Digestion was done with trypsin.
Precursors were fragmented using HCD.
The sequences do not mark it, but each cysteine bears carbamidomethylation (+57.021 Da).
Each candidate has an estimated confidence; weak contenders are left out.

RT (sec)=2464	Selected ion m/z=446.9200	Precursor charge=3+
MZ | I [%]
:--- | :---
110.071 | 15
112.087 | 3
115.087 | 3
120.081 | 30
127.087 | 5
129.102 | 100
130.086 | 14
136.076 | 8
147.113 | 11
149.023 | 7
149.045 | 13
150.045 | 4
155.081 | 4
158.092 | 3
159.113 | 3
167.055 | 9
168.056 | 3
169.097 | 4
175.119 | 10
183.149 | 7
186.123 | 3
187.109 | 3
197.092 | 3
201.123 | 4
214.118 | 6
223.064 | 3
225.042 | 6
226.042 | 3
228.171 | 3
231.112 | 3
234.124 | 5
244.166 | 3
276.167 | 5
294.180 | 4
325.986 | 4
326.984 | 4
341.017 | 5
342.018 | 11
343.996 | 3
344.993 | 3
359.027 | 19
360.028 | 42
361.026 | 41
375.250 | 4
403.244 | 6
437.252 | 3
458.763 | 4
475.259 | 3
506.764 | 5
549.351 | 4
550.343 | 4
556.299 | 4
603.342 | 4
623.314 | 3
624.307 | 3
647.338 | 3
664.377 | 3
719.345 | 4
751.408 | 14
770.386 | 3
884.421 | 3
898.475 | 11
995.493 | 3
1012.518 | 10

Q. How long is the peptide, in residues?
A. 11 residues.

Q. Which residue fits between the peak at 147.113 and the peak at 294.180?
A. The difference is 147.067, which corresponds to phenylalanine (F), residue mass 147.068.

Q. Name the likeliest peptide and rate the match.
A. VKVNFSDRVFK, probability 90%

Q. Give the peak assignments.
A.
imm. R-17 112.087
imm. F 120.081
y1-18 129.102
y1-17 130.086
y1 147.113
b2 228.171
y2 294.180
int RVF 403.244
y8^2 506.764
y4 549.351
y9^2 556.299
y5 664.377
y6 751.408
y7 898.475
y8-17 995.493
y8 1012.518

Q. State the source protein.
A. Fermitin family homolog 2 (FERMT2, Q96AC1), residues 111 to 121.

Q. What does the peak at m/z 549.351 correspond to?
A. The annotation at m/z 549.351 is y4, which stands for the last 4 residues (RVFK), charge 1+.

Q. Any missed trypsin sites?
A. 2 left uncut: after K2 and R8.

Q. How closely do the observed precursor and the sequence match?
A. The computed m/z is 446.9225; the error is therefore -5.5 ppm.